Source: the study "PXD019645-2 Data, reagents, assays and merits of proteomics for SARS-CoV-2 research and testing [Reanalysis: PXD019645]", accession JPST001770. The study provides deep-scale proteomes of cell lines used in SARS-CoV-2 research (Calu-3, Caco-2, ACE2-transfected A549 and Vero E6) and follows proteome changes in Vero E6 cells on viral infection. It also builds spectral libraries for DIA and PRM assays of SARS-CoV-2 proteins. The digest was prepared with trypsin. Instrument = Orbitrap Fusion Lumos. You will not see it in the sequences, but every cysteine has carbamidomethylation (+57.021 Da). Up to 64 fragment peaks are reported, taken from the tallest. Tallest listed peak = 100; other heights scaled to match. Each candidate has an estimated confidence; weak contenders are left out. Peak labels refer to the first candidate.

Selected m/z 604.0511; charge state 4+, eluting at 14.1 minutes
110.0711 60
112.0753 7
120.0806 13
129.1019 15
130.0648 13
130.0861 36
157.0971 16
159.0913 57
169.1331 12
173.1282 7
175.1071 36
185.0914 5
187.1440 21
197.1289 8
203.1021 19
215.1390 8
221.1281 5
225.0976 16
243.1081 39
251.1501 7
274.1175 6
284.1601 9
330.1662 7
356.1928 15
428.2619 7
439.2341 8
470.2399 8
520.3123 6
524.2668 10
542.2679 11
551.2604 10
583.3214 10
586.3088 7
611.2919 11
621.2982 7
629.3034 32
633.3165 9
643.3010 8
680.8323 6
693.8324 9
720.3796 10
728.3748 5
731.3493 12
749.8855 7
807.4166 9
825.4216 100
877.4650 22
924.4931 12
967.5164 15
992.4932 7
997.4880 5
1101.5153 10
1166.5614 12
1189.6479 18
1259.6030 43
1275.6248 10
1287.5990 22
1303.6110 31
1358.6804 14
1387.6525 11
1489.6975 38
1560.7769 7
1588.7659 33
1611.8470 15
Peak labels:
y2 +HS 243.1081
y3 +L 356.1928
y4 +W 542.2679
y5 +S 629.3034
y6 +V 728.3748
y7 +P 825.4216
y8 +V 924.4931
b2 +TT 203.1021
b10 1166.5614
b11 +H 1303.6110
b12 +W 1489.6975
b13 +V 1588.7659
y2-H2O 225.0976
y4-H2O 524.2668
y5-H2O 611.2919
y7-H2O 807.4166
y13-H2O 1560.7769
b2-H2O 185.0914
b11-H2O 2+ 643.3010
a2 175.1071
a11 1275.6248
int VP-CO 169.1331
int VP 197.1289
int LH 251.1501
int SW 274.1175
int PVS 284.1601
int PVSW 470.2399
int PVSWL 583.3214
int PVSWLH 720.3796
H immonium 110.0711
F immonium 120.0806
W immonium 159.0913
Candidates, best first:
  TTFDKLETETHWVPVSWLHS (0.99)
Calculated monoisotopic mass: 2412.1750 Da
Cleavages seen: 10 of 19
Observed mass: 2412.175 Da
Order not fixed by the main ion series: F3-T10, H19-S20